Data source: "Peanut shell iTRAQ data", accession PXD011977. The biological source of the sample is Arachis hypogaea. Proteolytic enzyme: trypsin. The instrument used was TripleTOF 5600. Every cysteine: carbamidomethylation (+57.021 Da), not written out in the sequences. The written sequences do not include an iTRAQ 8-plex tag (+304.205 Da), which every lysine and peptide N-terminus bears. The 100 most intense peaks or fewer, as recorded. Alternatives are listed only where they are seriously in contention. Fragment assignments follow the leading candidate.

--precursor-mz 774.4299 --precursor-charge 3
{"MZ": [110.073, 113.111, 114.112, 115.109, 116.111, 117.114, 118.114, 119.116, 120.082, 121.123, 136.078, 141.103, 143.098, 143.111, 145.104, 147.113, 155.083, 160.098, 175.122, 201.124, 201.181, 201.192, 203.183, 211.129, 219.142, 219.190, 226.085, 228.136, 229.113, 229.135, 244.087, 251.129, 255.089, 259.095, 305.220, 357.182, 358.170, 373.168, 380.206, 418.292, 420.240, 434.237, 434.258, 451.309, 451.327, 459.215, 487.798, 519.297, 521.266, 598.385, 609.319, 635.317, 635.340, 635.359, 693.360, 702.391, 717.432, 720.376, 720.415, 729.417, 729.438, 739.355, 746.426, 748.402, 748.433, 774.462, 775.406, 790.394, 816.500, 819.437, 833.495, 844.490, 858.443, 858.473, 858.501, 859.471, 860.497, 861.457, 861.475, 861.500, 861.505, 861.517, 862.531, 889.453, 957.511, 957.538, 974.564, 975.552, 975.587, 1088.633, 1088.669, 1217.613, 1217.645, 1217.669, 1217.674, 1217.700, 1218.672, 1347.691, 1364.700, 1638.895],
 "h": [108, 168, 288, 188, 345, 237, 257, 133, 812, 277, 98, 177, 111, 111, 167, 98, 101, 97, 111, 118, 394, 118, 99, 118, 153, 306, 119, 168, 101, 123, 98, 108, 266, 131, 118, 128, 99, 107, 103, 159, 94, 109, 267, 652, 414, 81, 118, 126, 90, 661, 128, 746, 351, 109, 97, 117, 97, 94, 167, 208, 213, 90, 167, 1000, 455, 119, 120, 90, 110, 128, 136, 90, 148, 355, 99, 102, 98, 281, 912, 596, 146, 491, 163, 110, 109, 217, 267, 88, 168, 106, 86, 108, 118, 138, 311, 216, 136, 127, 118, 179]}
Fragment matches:
  113.111 reporter
  114.112 reporter
  115.109 reporter
  116.111 reporter
  117.114 reporter
  118.114 reporter
  119.116 reporter
  121.123 reporter
  434.258 b1
  451.327 y1
  598.385 y2
  635.340 b3
  720.415 a4
  729.417 y3
  748.402 b4
  858.473 y4
  859.471 y4 isotope
  861.500 b5
  957.538 y5
  974.564 b6
  1088.633 b7
  1217.669 b8
  1218.672 b8 isotope
  1347.691 y8
Possible identities:
  ESNLLLNEFVEMFK | 0.99
Mods: only the fixed ones
Molecular formula: C92[13C]14H169N23[15N]2O30S
Precursor error: +3.5 ppm
Explained intensity: 34%
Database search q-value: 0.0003
Residues whose order the peaks leave open: S2-N3